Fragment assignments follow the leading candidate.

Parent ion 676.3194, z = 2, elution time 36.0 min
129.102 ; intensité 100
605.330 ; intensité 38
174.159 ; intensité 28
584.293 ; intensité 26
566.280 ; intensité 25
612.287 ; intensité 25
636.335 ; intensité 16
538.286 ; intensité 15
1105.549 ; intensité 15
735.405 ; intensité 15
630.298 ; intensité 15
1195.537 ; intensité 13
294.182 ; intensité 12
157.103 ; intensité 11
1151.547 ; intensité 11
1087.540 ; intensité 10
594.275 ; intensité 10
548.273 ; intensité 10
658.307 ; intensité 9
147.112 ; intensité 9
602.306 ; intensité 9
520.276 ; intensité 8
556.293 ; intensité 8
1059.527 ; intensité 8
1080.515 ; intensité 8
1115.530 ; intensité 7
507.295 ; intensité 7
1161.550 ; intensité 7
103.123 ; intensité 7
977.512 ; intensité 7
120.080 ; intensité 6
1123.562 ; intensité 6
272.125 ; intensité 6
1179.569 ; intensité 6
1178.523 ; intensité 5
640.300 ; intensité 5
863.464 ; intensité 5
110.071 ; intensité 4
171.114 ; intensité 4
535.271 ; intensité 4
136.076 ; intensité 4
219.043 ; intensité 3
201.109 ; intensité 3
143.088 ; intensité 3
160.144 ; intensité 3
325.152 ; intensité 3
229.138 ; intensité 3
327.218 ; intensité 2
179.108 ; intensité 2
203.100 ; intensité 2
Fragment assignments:
147.11,y1
294.18,y2
507.30,y4
636.34,y5
735.41,y6
863.46,y7
977.51,y8
1080.52,y9
1195.54,y10
272.13,b3
1178.52,y10-NH3
129.10,a2
120.08,imm F
First choice: GVDCNQVENVFK
Match confidence: firm
Alternatives: none
Modified residues: none; Monoisotopic mass: 1350.6238 Da; Mass error: +0.3 ppm; Share of listed intensity explained: 37%; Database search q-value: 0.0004; Termini: one end was not made by the enzyme

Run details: Digest: trypsin.